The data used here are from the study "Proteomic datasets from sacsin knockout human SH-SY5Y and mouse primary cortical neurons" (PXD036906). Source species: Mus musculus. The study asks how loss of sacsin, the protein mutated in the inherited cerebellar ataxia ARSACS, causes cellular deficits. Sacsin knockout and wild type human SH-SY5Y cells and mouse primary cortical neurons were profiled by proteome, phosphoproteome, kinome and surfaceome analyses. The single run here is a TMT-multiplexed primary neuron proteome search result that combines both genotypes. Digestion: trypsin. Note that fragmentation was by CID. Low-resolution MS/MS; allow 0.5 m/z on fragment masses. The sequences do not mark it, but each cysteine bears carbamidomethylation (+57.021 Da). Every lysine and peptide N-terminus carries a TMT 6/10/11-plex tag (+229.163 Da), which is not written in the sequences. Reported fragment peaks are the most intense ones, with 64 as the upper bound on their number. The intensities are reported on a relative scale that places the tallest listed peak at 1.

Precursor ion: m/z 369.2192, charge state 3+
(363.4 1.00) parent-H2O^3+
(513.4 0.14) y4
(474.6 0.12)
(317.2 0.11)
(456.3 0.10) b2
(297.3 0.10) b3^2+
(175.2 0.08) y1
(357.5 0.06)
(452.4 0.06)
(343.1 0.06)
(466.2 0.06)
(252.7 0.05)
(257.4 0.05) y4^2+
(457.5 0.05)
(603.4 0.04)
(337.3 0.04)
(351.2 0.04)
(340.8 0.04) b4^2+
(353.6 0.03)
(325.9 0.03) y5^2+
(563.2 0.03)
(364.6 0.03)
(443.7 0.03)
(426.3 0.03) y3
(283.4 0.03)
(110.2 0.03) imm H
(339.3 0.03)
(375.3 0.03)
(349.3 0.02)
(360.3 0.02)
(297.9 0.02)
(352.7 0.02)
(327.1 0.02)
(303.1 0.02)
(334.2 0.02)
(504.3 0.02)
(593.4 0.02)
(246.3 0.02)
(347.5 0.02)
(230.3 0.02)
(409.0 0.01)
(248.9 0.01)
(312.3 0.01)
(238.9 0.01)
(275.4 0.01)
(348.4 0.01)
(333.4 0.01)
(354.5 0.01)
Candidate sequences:
- LIHSNHR - 98%
PTMs: only the fixed ones
Molecular formula: C45[13C]4H81N16[15N]O12
Calculated monoisotopic mass: 1104.6355 Da
Intensity explained: 56%
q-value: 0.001
Precursor neutral mass: 1104.636 Da
Residues whose order the peaks leave open: L1-I2, N5-H6